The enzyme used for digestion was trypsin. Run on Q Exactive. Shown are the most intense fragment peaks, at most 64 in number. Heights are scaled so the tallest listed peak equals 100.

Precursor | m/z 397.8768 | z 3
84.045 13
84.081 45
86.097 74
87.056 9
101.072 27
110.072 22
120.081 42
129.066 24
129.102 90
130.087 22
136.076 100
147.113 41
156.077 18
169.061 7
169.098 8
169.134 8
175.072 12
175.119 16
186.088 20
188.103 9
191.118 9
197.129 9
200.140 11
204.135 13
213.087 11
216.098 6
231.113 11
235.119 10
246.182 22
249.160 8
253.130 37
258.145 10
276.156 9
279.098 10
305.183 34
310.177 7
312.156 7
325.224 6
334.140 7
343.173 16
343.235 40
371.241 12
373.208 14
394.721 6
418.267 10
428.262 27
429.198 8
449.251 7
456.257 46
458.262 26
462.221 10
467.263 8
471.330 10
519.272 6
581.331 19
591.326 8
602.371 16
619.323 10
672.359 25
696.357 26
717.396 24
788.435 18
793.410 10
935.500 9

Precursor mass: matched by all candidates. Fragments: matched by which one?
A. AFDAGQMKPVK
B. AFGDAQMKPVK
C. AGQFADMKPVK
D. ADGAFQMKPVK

C, namely AGQFADMKPVK. Counting the matched b and y ions gives 6 for A, 5 for B, 10 for C and 5 for D.

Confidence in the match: confident
Fragment ions:
y1: 147.113
y2: 246.182
y3: 343.235
y4: 471.330
y5: 602.371
y6: 717.396
y7: 788.435
y7²⁺: 394.721
y8: 935.500
b2: 129.066
y1-H2O: 129.102
y1-NH3: 130.087
y3-H2O: 325.224
a2: 101.072
internal-FAD: 334.140
imm(Q-NH3): 84.045
imm(K-NH3): 84.081
imm(F): 120.081